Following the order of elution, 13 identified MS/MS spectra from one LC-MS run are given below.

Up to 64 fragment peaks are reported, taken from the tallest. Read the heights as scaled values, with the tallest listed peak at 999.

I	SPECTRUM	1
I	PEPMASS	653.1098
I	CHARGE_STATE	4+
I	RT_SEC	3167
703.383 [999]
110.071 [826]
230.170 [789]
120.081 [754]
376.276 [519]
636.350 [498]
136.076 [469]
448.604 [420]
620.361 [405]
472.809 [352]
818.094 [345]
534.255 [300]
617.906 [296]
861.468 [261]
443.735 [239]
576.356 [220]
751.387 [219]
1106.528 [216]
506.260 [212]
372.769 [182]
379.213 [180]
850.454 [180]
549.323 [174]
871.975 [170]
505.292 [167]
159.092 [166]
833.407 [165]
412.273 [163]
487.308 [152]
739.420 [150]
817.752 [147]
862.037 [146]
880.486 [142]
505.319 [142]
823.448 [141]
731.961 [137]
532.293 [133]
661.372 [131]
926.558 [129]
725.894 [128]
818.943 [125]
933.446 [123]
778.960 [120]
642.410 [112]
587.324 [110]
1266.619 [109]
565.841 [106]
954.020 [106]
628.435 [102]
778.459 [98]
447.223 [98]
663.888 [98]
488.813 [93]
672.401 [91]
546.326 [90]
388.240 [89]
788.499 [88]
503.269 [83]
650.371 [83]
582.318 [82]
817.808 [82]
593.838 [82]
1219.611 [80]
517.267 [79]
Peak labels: {"imm(F)": 120.081, "intact tag": 230.170, "y4++": 372.769, "y1": 376.276, "b2": 388.240, "y10+++": 448.604, "y6++": 472.809, "b3": 487.308, "y8++": 565.841, "y14+++": 587.324, "y3-NH3": 628.435, "y15+++": 636.350, "y10-NH3++": 663.888, "y10++": 672.401, "b5": 703.383, "y13-NH3++": 823.448, "b14++": 833.407, "b6": 850.454, "y14-NH3++": 871.975, "y14++": 880.486, "b16++": 933.446, "y15++": 954.020, "b10": 1266.619}
Call: [TMT6plex]-GTVTDFPGFDGRADAEVLRK[TMT6plex] (probable)

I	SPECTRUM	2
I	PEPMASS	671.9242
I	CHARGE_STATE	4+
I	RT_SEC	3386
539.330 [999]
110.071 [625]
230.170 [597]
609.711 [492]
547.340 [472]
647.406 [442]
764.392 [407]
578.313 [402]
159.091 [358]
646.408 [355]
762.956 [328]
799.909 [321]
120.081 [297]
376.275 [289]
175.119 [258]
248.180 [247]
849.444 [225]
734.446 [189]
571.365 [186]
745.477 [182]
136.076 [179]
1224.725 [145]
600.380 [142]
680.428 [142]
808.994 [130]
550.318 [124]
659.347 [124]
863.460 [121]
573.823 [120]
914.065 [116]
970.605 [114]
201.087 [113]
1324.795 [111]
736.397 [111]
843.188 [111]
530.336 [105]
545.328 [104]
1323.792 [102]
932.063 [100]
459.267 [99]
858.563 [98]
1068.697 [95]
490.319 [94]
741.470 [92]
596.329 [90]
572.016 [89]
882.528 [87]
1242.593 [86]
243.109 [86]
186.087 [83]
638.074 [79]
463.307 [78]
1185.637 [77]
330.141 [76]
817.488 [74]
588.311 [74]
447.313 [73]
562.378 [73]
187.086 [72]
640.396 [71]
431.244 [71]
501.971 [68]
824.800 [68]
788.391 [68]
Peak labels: {"intact tag": 230.170, "y1": 376.275, "y2": 490.319, "b7+++": 501.971, "y3": 547.340, "b9+++": 572.016, "b6++": 573.823, "b10+++": 609.711, "y4": 646.408, "b11+++": 647.406, "b12+++": 680.428, "y5": 745.477, "b8++": 808.994, "y6": 858.563, "b10++": 914.065, "b11++": 970.605, "y8": 1068.697}
Call: [TMT6plex]-VK[TMT6plex]SEEDK[TMT6plex]IPLLVVGNK[TMT6plex] (secure)

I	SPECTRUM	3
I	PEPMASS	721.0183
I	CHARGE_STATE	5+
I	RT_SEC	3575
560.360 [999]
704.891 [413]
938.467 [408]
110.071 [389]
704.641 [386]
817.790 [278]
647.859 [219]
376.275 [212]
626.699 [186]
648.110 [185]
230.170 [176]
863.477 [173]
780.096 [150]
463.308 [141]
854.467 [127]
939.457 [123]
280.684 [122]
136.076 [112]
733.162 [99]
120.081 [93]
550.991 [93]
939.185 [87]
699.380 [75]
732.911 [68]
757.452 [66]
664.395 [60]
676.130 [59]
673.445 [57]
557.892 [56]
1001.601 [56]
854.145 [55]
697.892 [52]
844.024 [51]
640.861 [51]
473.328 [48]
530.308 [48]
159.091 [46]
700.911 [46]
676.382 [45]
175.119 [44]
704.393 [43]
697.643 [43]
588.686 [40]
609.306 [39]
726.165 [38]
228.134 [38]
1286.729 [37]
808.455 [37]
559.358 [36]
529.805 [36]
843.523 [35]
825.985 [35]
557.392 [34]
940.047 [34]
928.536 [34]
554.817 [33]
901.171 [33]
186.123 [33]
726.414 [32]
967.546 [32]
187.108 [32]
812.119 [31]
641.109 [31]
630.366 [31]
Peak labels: {"imm(H)": 110.071, "imm(Y)": 136.076, "int. IN": 228.134, "intact tag": 230.170, "y3++": 280.684, "y1": 376.275, "y2": 463.308, "y3": 560.360, "b3": 609.306, "y4": 673.445, "b15+++": 780.096, "b16+++": 817.790, "b11++": 854.467, "b17+++": 863.477, "b18+++": 901.171, "b6": 938.467, "b19+++": 939.185}
Call: [TMT6plex]-YESLTDPSK[TMT6plex]LDSGK[TMT6plex]ELHINLIPSK[TMT6plex] (secure)

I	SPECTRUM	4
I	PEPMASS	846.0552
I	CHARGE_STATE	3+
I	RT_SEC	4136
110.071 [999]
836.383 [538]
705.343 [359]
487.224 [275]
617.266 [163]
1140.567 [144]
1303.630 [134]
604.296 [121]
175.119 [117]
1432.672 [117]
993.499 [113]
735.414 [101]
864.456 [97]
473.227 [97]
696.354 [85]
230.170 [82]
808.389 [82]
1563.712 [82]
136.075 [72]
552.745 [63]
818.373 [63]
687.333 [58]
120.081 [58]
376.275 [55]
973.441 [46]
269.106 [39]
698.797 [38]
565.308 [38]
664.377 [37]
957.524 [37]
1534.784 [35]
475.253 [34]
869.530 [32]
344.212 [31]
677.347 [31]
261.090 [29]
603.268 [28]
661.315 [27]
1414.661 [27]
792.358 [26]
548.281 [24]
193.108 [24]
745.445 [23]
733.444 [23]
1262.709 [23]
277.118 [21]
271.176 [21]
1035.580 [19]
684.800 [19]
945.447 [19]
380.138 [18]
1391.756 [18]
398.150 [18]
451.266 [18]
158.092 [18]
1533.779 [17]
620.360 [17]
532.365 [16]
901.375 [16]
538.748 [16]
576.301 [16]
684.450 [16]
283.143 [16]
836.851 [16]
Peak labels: {"imm(H)": 110.071, "imm(F)": 120.081, "imm(Y)": 136.075, "y1-NH3": 158.092, "y1": 175.119, "intact tag": 230.170, "int. ME": 261.090, "int. MH": 269.106, "y2-NH3": 271.176, "int. FE": 277.118, "b1": 344.212, "int. HME-H2O": 380.138, "int. HME": 398.150, "y3": 451.266, "b2": 475.253, "b6++": 487.224, "y4-NH3": 548.281, "b7++": 552.745, "y4": 565.308, "a3": 576.301, "b3": 604.296, "b8++": 617.266, "y5": 664.377, "a4": 677.347, "b4-H2O": 687.333, "b9++": 698.797, "b4": 705.343, "y6": 735.414, "a5": 808.389, "b5-H2O": 818.373, "b5": 836.383, "b11++": 836.851, "y7": 864.456, "b12++": 901.375, "a6": 945.447, "b6": 973.441, "y8": 993.499, "y9": 1140.567, "y10": 1303.630, "y11-H2O": 1414.661, "y11": 1432.672, "y12": 1563.712}
Call: [TMT6plex]-NMETMHMEYFEEAVNYLR (secure)

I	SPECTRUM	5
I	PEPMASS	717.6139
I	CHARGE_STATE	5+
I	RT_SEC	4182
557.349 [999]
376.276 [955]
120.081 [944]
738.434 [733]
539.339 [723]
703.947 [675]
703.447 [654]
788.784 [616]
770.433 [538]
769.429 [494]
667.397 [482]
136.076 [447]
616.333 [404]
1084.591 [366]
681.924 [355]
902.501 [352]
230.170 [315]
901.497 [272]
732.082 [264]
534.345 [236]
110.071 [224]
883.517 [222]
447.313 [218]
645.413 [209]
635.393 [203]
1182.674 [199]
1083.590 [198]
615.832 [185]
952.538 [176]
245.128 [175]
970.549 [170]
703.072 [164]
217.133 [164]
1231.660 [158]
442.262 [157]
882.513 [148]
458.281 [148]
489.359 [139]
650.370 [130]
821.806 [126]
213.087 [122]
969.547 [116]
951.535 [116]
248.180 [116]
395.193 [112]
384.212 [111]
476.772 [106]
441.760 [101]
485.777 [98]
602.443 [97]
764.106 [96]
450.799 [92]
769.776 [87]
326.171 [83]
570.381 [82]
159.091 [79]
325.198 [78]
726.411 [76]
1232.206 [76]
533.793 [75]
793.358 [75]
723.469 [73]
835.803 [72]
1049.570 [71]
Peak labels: {"imm(F)": 120.081, "intact tag": 230.170, "y1": 376.276, "y2": 447.313, "b4++": 450.799, "y3": 534.345, "y4": 635.393, "b13+++": 703.072, "b14+++": 732.082, "b15+++": 769.776, "b16+++": 788.784, "b17+++": 821.806, "b16++": 1182.674, "b17++": 1232.206}
Call: [TMT6plex]-K[TMT6plex]VVDNTTAK[TMT6plex]EFADSLGVPFLETSAK[TMT6plex] (probable)

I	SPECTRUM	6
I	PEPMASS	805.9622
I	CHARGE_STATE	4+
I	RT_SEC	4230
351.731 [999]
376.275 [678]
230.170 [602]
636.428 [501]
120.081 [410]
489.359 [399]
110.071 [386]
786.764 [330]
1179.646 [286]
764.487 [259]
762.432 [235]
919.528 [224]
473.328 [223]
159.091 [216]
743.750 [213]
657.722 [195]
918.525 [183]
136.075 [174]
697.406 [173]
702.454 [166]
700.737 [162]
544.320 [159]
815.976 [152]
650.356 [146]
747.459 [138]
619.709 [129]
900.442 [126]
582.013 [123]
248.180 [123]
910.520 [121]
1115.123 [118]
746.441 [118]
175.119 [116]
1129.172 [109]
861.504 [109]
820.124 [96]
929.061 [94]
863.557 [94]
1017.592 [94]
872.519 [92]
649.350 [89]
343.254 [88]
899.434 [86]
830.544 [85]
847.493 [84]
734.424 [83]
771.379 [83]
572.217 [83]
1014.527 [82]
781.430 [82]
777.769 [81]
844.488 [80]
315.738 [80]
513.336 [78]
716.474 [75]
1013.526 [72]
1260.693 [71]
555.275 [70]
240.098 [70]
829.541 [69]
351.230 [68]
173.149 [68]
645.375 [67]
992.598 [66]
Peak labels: {"imm(F)": 120.081, "intact tag": 230.170, "b2++": 351.731, "y1": 376.275, "y2": 489.359, "b8+++": 544.320, "b9+++": 582.013, "b10+++": 619.709, "y3": 636.428, "b11+++": 657.722, "b12+++": 700.737, "b2": 702.454, "b13+++": 743.750, "y4-NH3": 747.459, "y4": 764.487, "b14+++": 786.764, "b8++": 815.976, "y5": 863.557, "b9++": 872.519, "b10++": 929.061, "y6": 992.598, "b13++": 1115.123, "b14++": 1179.646}
Call: [TMT6plex]-K[TMT6plex]DPEMVK[TMT6plex]DIINEEEVQFLK[TMT6plex] (secure)

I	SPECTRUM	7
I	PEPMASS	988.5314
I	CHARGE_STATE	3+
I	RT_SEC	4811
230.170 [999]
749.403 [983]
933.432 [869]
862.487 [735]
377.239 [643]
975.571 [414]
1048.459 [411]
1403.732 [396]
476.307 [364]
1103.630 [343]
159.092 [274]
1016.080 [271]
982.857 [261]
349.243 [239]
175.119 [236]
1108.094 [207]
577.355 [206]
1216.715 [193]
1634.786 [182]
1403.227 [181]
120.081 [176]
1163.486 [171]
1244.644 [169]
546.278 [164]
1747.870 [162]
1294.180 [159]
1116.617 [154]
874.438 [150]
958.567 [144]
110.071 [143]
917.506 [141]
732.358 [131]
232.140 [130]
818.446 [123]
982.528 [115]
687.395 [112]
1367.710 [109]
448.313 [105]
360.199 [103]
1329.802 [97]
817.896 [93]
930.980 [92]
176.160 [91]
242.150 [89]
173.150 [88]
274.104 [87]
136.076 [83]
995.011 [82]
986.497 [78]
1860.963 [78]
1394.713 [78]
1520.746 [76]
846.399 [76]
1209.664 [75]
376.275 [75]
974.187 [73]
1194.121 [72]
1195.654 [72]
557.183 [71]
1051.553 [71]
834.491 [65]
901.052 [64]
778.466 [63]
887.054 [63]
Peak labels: {"imm(F)": 120.081, "imm(W)": 159.092, "y1": 175.119, "intact tag": 230.170, "y2": 232.140, "int. IQ": 242.150, "int. TGD": 274.104, "a1": 349.243, "y3": 360.199, "b1": 377.239, "a2": 448.313, "b2": 476.307, "y4": 546.278, "b3": 577.355, "y5": 732.358, "b5": 749.403, "y11++": 817.896, "a6": 834.491, "y6": 846.399, "b6": 862.487, "y12++": 874.438, "b12++": 901.052, "y13++": 930.980, "y7": 933.432, "b13++": 958.567, "b7": 975.571, "p-H2O+++": 982.528, "p-NH3+++": 982.857, "y14-NH3++": 986.497, "y14++": 995.011, "b14++": 1016.080, "y8": 1048.459, "y15++": 1051.553, "b8": 1103.630, "y16++": 1108.094, "b16++": 1116.617, "y9": 1163.486, "y18++": 1194.121, "b17++": 1209.664, "b9": 1216.715, "y19++": 1244.644, "y20++": 1294.180, "b10": 1329.802, "y10": 1520.746, "y11": 1634.786, "y12": 1747.870, "y13": 1860.963}
Call: [TMT6plex]-FVTGDIIQIINK[TMT6plex]DDSNWWQGR (secure)

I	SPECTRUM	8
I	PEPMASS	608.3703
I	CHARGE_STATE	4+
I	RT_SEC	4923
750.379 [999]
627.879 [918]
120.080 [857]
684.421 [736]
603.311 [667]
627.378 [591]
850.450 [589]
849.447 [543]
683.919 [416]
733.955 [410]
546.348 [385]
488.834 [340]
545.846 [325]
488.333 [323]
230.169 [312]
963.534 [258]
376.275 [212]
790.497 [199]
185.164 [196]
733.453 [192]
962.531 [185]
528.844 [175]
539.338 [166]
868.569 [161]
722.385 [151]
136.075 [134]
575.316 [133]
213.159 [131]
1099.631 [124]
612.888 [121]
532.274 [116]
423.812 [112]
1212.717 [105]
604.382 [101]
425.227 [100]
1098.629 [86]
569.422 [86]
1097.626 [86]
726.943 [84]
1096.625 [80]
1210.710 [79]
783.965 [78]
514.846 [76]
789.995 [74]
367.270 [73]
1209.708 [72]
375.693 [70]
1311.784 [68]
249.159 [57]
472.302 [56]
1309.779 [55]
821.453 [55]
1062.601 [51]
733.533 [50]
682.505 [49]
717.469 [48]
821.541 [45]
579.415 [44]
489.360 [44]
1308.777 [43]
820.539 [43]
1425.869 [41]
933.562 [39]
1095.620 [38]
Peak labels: {"imm(F)": 120.080, "intact tag": 230.169, "b5++": 472.302, "y2": 489.360, "b6++": 528.844, "y3": 604.382, "b8++": 612.888, "y4": 717.469, "b10++": 726.943, "b11++": 783.965, "b4-H2O": 868.569}
Call: [TMT6plex]-GLK[TMT6plex]EGIPALDNFLDK[TMT6plex]L (probable)
Probable second peptide in the scan: [TMT6plex]-GMGGAFVLVLYDEIK[TMT6plex]K[TMT6plex]/4 at m/z 607.61, with y1 376.275, b4 532.274, b5 603.311, y2 733.533, b6 750.379, b7 849.447, b8 962.531

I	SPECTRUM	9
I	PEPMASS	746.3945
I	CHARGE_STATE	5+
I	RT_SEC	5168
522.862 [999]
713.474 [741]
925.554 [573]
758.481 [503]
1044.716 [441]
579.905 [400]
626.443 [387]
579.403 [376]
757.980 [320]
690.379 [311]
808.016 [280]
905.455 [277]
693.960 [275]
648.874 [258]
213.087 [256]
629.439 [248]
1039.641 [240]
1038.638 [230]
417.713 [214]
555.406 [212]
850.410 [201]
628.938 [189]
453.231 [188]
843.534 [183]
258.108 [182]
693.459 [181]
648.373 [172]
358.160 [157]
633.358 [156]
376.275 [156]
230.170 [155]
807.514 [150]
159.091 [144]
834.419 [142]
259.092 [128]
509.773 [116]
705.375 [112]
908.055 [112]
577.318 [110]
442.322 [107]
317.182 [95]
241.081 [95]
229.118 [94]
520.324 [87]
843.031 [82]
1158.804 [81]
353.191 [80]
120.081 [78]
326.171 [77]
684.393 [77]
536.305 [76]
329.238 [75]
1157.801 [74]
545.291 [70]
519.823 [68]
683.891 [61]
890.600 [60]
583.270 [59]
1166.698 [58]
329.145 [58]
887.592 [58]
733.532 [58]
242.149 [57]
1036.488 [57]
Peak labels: {"imm(F)": 120.081, "imm(W)": 159.091, "intact tag": 230.170, "y3++": 317.182, "y1": 376.275, "y2": 536.305, "b3": 577.318, "y3": 633.358, "y4": 690.379, "b4": 705.375, "b5": 834.419, "y5": 850.410, "b6": 905.455, "y6": 1036.488}
Call: [TMT6plex]-EAFQEALAAAGDK[TMT6plex]LVVVDFSATWC[Carbamidomethyl]GPC[Carbamidomethyl]K[TMT6plex] (probable)
Probable second peptide in the scan: [TMT6plex]-VLLASPDLQEAVEEVLPTLK[TMT6plex]K[TMT6plex]/4 at m/z 745.70, with b2 442.322, b3 555.406, b4 626.443, b5 713.474, y2 733.532, b7 925.554, b8 1038.638, y5 1044.716, y6 1157.801, b9 1166.698

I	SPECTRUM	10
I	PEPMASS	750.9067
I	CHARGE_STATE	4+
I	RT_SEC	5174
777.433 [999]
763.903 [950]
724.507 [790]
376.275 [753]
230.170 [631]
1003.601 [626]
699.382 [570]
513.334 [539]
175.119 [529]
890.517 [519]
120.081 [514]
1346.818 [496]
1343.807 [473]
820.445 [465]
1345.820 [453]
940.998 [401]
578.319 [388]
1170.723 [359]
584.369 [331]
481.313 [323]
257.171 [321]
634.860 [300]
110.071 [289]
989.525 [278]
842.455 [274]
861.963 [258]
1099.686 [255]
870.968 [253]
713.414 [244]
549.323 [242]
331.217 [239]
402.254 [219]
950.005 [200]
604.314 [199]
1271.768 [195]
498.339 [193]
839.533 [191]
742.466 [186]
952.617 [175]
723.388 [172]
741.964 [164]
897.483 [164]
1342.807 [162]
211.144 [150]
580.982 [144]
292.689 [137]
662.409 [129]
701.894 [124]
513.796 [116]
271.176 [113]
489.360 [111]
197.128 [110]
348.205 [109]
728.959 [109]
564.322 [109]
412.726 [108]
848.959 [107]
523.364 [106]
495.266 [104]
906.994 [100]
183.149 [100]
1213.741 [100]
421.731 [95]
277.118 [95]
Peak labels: {"imm(H)": 110.071, "imm(F)": 120.081, "intact tag": 230.170, "y2++": 257.171, "int. FE": 277.118, "y3++": 292.689, "y4-H2O++": 348.205, "y1": 376.275, "y5-H2O++": 412.726, "y5++": 421.731, "y6++": 495.266, "y2": 513.334, "b7++": 513.796, "b8++": 578.319, "y3": 584.369, "b9++": 634.860, "b10++": 699.382, "y4": 713.414, "b11++": 763.903, "b12++": 820.445, "y5": 842.455, "b13-H2O++": 861.963, "b13++": 870.968, "b14-H2O++": 897.483, "b15-H2O++": 940.998, "b15++": 950.005, "y6": 989.525}
Call: [TMT6plex]-VRDQLGQELEELTASLFEEAHK[TMT6plex] (secure)
Probable second peptide in the scan: [TMT6plex]-TAFLDLLPLIR/2 at m/z 750.97, with y1 175.119, b2 402.254, y4 498.339, b3 549.323, b4 662.409, y6 724.507, b5 777.433, y7 839.533, b6 890.517, y8 952.617, b7 1003.601, y9 1099.686, y10 1170.723, b9 1213.741

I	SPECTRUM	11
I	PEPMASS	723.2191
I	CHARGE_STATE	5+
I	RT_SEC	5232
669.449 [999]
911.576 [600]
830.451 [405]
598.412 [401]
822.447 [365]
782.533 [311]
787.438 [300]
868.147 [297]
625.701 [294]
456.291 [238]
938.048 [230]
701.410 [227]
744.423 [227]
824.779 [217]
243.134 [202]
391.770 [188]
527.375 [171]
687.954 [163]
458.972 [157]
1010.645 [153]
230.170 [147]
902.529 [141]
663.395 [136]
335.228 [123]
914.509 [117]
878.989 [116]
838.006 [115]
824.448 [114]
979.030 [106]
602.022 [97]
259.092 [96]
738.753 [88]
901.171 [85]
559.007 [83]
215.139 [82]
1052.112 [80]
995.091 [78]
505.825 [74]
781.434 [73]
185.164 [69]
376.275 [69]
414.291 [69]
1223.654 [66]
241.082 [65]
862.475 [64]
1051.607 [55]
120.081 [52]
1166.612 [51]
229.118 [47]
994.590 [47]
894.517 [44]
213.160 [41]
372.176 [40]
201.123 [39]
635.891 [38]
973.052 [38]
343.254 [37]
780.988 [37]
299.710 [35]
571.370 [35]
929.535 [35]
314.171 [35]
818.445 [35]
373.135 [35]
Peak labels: {"int. VL-CO": 185.164, "int. EV-CO": 201.123, "int. VL": 213.160, "int. LE-CO": 215.139, "int. EV": 229.118, "intact tag": 230.170, "int. EE-H2O": 241.082, "int. LE": 243.134, "int. EE": 259.092, "int. ALE": 314.171, "b1": 343.254, "int. LEE": 372.176, "int. EEN": 373.135, "y1": 376.275, "b2": 414.291, "y8+++": 458.972, "b3": 527.375, "y11+++": 559.007, "b4": 598.412, "y12+++": 602.022, "y13+++": 625.701, "y14+++": 663.395, "b5": 669.449, "y8++": 687.954, "y15+++": 701.410, "y16+++": 744.423, "y10++": 780.988, "b6": 782.533, "y17+++": 787.438, "y18+++": 830.451, "y11++": 838.006, "y19+++": 868.147, "y20+++": 901.171, "y12++": 902.529, "b7": 911.576, "y13-NH3++": 929.535, "y13++": 938.048, "y14++": 994.590, "y14++ isotope": 995.091, "b8": 1010.645, "y15++": 1051.607, "y15++ isotope": 1052.112}
Call: [TMT6plex]-IAIAALEVLEEENLAENADK[TMT6plex]MGAILRK[TMT6plex] (secure)

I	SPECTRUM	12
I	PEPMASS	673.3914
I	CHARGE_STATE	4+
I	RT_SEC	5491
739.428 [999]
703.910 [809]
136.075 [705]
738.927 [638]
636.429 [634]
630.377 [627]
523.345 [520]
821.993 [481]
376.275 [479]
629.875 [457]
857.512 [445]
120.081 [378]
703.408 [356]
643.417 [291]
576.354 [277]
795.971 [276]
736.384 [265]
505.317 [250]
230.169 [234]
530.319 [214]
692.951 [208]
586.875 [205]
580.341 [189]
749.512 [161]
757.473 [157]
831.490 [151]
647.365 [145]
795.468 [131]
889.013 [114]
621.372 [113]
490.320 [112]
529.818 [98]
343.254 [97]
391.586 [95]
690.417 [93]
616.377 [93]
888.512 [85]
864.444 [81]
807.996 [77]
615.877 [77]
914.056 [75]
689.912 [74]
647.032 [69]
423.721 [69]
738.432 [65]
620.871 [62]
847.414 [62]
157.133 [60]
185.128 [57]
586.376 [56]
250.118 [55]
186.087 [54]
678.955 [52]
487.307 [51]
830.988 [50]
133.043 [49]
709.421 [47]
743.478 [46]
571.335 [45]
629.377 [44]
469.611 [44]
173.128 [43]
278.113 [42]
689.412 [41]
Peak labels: {"imm(F)": 120.081, "imm(C(cam))": 133.043, "intact tag": 230.169, "b1": 343.254, "y1": 376.275, "y5-H2O++": 423.721, "y2-H2O": 487.307, "b2": 490.320, "y2": 505.317, "y3": 576.354, "int. VEK[TMT6plex]": 586.376, "b6++": 586.875, "b7++": 643.417, "b8++": 692.951, "y4": 736.384, "b9++": 757.473, "b10++": 821.993, "y5-NH3": 847.414, "b11++": 857.512, "y5": 864.444, "b12++": 914.056}
Call: [TMT6plex]-IFPVEK[TMT6plex]LVEEAIQC[Carbamidomethyl]AEK[TMT6plex] (secure)

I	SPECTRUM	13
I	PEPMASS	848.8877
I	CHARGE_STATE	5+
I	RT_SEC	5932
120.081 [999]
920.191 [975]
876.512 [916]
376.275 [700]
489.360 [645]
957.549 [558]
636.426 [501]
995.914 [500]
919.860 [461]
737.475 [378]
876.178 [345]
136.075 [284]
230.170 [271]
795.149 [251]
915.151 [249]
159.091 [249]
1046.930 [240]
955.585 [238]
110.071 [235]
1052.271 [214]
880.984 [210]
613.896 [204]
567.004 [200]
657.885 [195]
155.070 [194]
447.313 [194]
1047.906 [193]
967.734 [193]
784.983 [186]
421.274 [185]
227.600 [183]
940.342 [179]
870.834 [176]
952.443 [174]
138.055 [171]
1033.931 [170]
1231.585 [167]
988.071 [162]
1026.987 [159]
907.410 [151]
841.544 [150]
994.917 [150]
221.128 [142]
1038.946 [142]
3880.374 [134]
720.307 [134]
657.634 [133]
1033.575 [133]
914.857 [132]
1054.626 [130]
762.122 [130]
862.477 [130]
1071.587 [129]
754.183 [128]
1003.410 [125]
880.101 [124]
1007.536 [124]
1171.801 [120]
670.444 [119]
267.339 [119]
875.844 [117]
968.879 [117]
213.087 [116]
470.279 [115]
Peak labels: {"imm(F)": 120.081, "intact tag": 230.170, "y1": 376.275, "y2": 489.360, "b7++": 613.896, "y3": 636.426, "b8++": 670.444, "y4": 737.475, "b14+++": 762.122, "b15+++": 795.149, "b17+++": 876.178, "b17+++ isotope": 876.512, "b18+++": 919.860, "b18+++ isotope": 920.191, "y6": 955.585, "b19+++": 957.549, "b23+++": 1052.271}
Call: [TMT6plex]-VADK[TMT6plex]IQLINNMLDK[TMT6plex]VNEMIIGGGMAFTFLK[TMT6plex] (probable)

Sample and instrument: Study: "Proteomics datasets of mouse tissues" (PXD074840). Species: Mus musculus. Tissue-resolved proteome and N-glycoproteome atlas of adult male and female C57BL/6N mice across many tissues. Each tissue was analysed as a TMT 11-plex set of five males and five females plus a pooled reference. The sample: strain: C57BL/6N; sex: male and female mixed in TMT set. The sample was digested using trypsin. The peptide ions were fragmented by HCD; the mass spectrometer was Orbitrap Exploris 240.